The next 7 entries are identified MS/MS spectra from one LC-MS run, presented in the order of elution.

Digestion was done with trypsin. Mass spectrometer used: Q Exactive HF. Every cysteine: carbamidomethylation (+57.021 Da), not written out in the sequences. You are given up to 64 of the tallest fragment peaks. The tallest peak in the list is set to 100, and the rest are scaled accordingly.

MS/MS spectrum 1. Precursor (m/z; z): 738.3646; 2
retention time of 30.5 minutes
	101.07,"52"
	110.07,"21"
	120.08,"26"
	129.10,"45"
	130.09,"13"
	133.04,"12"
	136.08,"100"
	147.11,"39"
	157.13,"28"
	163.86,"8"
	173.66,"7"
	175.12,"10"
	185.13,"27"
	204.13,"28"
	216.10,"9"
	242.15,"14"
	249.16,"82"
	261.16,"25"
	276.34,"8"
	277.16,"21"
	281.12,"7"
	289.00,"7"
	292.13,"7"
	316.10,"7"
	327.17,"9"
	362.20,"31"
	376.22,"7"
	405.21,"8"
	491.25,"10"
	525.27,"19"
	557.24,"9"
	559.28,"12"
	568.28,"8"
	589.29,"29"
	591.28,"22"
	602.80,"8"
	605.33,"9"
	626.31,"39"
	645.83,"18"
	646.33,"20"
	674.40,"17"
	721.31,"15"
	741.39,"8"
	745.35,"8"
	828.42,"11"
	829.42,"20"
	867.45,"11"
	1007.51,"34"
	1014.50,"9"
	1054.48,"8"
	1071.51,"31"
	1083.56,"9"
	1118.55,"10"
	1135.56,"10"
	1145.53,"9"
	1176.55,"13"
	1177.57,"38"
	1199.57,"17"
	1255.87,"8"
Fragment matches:
y1 147.11
y2 261.16
y3 362.20
y4 525.27
y5 626.31
y7 867.45
y8 1014.50
y9 1071.51
y10 1199.57
b2 277.16
b3 405.21
y1-H2O 129.10
y1-NH3 130.09
y9-CH4SO 1007.51
y9-NH3 1054.48
y10-H2O 2+ 591.28
a2 249.16
internal TN 216.10
internal LQ 242.15
imm(Q) 101.07
imm(Y) 136.08
Interpretation: YLQGM[Oxidation]QLTYTNK
Chance of being right: 99%
Precursor error: +1.4 ppm
Cleavages seen: 9 of 11
Residues the ladder does not order: Y1-L2, Q6-L7

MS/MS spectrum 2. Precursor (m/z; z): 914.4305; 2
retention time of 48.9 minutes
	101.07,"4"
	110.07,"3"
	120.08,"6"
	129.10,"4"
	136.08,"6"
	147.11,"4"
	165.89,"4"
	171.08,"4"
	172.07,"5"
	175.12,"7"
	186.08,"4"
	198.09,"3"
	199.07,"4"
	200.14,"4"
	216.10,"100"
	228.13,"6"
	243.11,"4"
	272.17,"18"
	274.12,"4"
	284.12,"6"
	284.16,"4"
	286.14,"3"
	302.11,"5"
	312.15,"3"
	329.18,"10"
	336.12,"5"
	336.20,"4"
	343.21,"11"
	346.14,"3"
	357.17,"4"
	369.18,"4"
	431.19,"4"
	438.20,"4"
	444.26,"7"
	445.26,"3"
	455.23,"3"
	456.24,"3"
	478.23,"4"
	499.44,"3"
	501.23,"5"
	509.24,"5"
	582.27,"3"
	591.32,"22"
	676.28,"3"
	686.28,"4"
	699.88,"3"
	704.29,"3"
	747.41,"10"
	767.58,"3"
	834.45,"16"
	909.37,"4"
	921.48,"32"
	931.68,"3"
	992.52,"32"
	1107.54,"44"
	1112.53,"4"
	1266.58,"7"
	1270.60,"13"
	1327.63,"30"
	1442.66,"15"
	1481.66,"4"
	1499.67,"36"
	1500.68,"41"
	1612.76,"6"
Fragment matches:
y1 175.12
y2 272.17
y3 343.21
y4 444.26
y5 591.32
y7 747.41
y8 834.45
y9 921.48
y10 992.52
y11 1107.54
y12 1270.60
y13 1327.63
y14 1442.66
y15 1499.67
y16 1612.76
b2 216.10
b3 329.18
b5 501.23
y15-H2O 1481.66
b2-H2O 198.09
b2-NH3 199.07
b3-NH3 312.15
b4-NH3 369.18
b7-NH3 704.29
internal NI-CO 200.14
internal NI 228.13
internal IGD 286.14
internal DGY 336.12
imm(F) 120.08
imm(Y) 136.08
y15 isotope 1500.68
Interpretation: TNIGDGYDASSGVFTAPR
Chance of being right: 99%
Precursor error: +1.6 ppm
Cleavages seen: 15 of 17
Residues the ladder does not order: T1-N2, G12-V13

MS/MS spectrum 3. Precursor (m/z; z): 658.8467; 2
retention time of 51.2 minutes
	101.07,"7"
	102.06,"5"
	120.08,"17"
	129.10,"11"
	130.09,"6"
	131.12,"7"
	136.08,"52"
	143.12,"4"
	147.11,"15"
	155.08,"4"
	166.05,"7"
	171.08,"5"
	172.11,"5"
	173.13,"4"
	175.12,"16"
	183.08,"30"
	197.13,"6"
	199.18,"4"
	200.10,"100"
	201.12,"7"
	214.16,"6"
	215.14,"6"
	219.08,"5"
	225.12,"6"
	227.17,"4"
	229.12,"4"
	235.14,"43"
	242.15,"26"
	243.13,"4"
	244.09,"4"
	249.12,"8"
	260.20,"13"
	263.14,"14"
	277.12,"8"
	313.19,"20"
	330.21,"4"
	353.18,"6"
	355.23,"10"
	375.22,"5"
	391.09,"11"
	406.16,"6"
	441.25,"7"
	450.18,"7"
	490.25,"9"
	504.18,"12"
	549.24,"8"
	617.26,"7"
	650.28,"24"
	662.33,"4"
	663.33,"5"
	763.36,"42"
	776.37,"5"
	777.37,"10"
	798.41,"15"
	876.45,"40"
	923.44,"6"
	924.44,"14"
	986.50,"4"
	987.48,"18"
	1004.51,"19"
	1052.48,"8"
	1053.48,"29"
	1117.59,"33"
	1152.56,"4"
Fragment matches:
y1 147.11
y2 260.20
y3 375.22
y4 490.25
y5 650.28
y6 763.36
y7 876.45
y8 1004.51
y9 1117.59
b2 200.10
b3 313.19
b4 441.25
y1-H2O 129.10
y1-NH3 130.09
y8-H2O 986.50
y8-NH3 987.48
b2-NH3 183.08
a2 172.11
internal IL-CO 199.18
internal DL-CO 201.12
internal QL-CO 214.16
internal IL 227.17
internal DL 229.12
internal QL 242.15
internal LQI 355.23
internal CDD 391.09
internal LCDD 504.18
imm(Q) 101.07
Interpretation: AQLQILCDDLK
Chance of being right: 99%
Precursor error: -1.3 ppm
Cleavages seen: 9 of 10
Residues the ladder does not order: A1-Q2

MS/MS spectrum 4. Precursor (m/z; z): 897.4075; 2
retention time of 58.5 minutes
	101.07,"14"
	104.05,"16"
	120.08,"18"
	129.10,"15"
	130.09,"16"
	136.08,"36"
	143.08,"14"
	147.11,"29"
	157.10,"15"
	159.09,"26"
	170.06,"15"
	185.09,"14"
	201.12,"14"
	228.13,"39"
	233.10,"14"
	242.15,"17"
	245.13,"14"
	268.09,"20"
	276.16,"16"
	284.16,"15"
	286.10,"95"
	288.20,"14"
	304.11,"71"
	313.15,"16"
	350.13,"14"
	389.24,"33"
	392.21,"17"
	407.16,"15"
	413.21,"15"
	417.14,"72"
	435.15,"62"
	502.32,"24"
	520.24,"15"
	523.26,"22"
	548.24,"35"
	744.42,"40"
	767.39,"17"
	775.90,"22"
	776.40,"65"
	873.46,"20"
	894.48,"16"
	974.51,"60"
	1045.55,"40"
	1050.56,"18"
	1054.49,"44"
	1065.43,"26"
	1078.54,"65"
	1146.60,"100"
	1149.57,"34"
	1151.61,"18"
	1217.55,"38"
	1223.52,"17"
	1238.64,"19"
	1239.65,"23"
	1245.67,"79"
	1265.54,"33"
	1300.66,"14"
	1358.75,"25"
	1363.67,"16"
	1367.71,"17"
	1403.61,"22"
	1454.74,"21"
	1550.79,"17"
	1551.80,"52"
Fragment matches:
y1 147.11
y4 392.21
y5 523.26
y7 767.39
y10 1054.49
y11 1217.55
y13 1403.61
b2 228.13
y1-H2O 129.10
y1-NH3 130.09
imm(M) 104.05
imm(Y) 136.08
Interpretation: LNYGEYGTELMMGSTK
Chance of being right: 99%
Precursor error: -0.4 ppm
Cleavages seen: 8 of 15
Residues the ladder does not order: L1-N2, G4-E5, G7-E9, L10-M11, G13-T15

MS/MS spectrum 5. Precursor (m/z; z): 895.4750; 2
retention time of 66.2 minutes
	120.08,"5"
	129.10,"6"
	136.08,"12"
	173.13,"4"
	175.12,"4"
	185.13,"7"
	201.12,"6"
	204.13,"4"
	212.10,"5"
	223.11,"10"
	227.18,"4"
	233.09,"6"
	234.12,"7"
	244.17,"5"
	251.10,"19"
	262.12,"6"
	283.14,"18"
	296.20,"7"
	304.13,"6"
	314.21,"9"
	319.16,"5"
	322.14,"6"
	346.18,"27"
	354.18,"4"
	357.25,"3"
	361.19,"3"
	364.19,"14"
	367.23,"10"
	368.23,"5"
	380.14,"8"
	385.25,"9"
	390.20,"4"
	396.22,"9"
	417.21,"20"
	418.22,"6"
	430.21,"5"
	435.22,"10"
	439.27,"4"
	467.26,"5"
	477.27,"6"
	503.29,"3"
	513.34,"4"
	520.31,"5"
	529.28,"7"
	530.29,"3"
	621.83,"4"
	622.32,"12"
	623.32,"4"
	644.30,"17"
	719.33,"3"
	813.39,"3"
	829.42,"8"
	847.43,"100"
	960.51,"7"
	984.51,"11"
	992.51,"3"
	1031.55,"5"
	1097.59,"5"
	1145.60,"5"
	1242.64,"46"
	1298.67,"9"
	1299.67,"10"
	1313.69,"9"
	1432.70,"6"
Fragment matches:
y2 204.13
y3 319.16
y6 622.32
y8 847.43
y9 960.51
y10 1031.55
y11 1145.60
y12 1242.64
y12 2+ 621.83
y13 1313.69
b2 251.10
b3 364.19
b4 477.27
y1-H2O 129.10
y8-H2O 829.42
b2-H2O 233.09
b3-H2O 346.18
b5-H2O 530.29
a2 223.11
internal SI-CO 173.13
internal LA 185.13
internal SI 201.12
internal PN 212.10
internal IL 227.18
internal APN 283.14
internal SIL-H2O 296.20
internal SIL 314.21
internal APNA 354.18
internal SILA 385.25
internal LAPN 396.22
internal PQGF 430.21
internal PQGFV 529.28
internal PQGFVD 644.30
imm(F) 120.08
imm(Y) 136.08
Interpretation: YSILAPNAIPQGFVDGK
Chance of being right: 99%
Precursor error: -3.1 ppm
Cleavages seen: 11 of 16
Residues the ladder does not order: Y1-S2, P10-Q11, G12-V14, G16-K17

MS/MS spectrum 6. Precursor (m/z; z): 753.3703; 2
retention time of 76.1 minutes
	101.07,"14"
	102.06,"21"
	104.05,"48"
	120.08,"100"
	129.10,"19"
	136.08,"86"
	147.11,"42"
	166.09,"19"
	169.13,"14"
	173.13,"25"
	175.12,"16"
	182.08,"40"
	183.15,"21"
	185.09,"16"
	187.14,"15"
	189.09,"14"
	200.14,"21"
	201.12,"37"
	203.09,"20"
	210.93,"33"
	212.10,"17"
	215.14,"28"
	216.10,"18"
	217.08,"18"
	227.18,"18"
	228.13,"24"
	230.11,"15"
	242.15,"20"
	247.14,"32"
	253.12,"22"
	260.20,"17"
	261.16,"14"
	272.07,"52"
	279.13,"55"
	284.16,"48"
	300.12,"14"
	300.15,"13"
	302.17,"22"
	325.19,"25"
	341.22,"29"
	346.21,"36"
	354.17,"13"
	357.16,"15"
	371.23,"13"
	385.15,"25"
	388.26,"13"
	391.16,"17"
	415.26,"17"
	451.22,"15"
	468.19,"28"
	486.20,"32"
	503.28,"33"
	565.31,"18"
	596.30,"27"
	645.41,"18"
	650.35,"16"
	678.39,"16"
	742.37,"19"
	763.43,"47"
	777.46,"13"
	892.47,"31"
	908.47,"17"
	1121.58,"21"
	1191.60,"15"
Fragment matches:
y1 147.11
y2 260.20
y3 388.26
y4 503.28
y5 650.35
y6 763.43
y7 892.47
y9 1121.58
b2 272.07
b3 385.15
b4 486.20
y1-H2O 129.10
y3-NH3 371.23
b4-H2O 468.19
a3 357.16
internal FDQ 391.16
imm(Q) 101.07
imm(E) 102.06
imm(F) 120.08
Interpretation: [Gln->pyro-Glu]-QCLTQELFDQLK
Chance of being right: 99%
Precursor error: +1.9 ppm
Cleavages seen: 10 of 11
Residues the ladder does not order: Q1-C2

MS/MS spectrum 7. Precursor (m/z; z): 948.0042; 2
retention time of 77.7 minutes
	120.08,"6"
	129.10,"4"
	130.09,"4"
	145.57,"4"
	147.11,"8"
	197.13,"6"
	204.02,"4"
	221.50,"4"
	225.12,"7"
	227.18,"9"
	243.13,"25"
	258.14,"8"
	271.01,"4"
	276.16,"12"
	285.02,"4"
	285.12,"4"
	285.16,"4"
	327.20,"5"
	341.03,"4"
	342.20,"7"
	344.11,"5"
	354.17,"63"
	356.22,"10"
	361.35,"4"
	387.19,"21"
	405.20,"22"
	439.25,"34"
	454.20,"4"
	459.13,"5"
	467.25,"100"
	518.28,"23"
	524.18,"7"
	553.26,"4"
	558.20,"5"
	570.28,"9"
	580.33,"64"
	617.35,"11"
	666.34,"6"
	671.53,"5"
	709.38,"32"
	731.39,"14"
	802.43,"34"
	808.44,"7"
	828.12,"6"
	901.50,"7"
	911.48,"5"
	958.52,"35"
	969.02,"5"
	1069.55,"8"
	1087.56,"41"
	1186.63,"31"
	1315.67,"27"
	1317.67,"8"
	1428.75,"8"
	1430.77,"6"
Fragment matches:
y1 147.11
y2 276.16
y3 405.20
y4 518.28
y5 617.35
y6 731.39
y7 802.43
y8 901.50
y9 958.52
y10 1087.56
y11 1186.63
y12 1315.67
y13 1428.75
b2 225.12
b3 354.17
b4 467.25
b5 580.33
b6 709.38
b7 808.44
y1-H2O 129.10
y1-NH3 130.09
y2-H2O 258.14
y3-H2O 387.19
y10-H2O 1069.55
a2 197.13
a4 439.25
internal LL 227.18
internal LE 243.13
internal VAN 285.16
internal NVI 327.20
internal LEV 342.20
internal LEL 356.22
Interpretation: [Gln->pyro-Glu]-QLELLEVEGVANVIEEK
Chance of being right: 99%
Precursor error: +0.2 ppm
Cleavages seen: 15 of 16
Residues the ladder does not order: Q1-L2